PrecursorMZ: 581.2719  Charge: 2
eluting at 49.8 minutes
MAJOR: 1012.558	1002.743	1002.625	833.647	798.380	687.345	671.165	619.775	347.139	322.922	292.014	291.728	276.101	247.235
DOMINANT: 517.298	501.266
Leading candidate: M[Oxidation]QAQWPQEK (very high)
PTMs: oxidation on M1; Error: +0.7 ppm; Matched intensity: 40%; Bonds covered: 4 of 8; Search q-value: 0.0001; Order not shown by the fragments: M1-Q2, P6-K9
Marked peaks:
m/z 501.266: y4
m/z 687.345: y5
m/z 276.101: b2
m/z 347.139: b3
m/z 798.380: y6-NH3

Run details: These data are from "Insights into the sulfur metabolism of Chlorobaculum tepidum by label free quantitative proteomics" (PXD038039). Source species: Chlorobaculum tepidum TLS. Sample details: material: whole cell lysate; time: 40 hours post incubation. Protease used: trypsin. Fragmentation technique: HCD.